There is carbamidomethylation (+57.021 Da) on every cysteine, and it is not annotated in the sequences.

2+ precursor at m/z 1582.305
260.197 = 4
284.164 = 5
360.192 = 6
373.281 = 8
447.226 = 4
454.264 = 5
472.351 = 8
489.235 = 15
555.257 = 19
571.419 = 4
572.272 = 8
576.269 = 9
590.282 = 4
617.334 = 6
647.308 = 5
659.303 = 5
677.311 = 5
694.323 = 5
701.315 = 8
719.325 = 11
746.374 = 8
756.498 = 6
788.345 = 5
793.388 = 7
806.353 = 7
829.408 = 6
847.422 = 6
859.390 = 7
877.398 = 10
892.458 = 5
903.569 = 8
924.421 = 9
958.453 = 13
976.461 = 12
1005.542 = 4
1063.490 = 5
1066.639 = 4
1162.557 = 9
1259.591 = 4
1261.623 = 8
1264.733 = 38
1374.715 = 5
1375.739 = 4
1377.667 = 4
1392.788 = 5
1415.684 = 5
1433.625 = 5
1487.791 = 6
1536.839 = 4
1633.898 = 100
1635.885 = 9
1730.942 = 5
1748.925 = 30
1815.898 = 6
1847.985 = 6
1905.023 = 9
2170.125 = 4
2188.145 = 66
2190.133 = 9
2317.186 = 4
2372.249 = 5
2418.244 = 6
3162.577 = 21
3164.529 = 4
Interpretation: AVSPVYETEPWGVDPGSQPTYFNAVVLIK
Confidence: confident
Chemical formula: C148H219N33O44; Calculated mass: 3162.5914 Da; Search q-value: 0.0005; Species: Streptomyces rimosus; Order not shown by the fragments: A1-V5, P10-W11, G16-S17, P19-T20, N23-A24, I28-K29
Annotation:
| m/z | ion |
|---|---|
| 1633.898 | y15 |
| 2188.145 | y20 |
| 1264.733 | y11 |
| 1748.925 | y16 |
| 555.257 | int(PWGVD) |
| 489.235 | int(PVYE) |
| 958.453 | b9-H2O |
| 976.461 | b9 |
| 719.325 | int(PVYETE) |
| 1905.023 | y18 |
| 472.351 | y4 |
| 746.374 | b7 |
| 373.281 | y3 |
| 903.569 | y8 |
| 756.498 | y7 |
| 2418.244 | y22 |
| 617.334 | b6 |
| 360.192 | int(PVY) |
| 1847.985 | y17 |
| 829.408 | b8-H2O |
| 847.422 | b8 |
| 694.323 | int(PTYFNA) |
| 1415.684 | b13 |
| 1392.788 | y12 |
| 454.264 | b5 |
| 2317.186 | y21 |
| 447.226 | int(SPVY) |
| 2170.125 | y20-H2O |
| 1536.839 | y14 |
| 571.419 | y5 |
| 590.282 | int(PVYET) |
| 1066.639 | y9 |
| 1259.591 | b11 |
| 260.197 | y2 |

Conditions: Sample source (organism): Streptomyces rimosus subsp. rimosus. The sample: material: cells. Cleavage enzyme: trypsin. Recorded on Q Exactive HF. Fragment peaks have been charge-reduced to 1+ wherever their charge could be determined.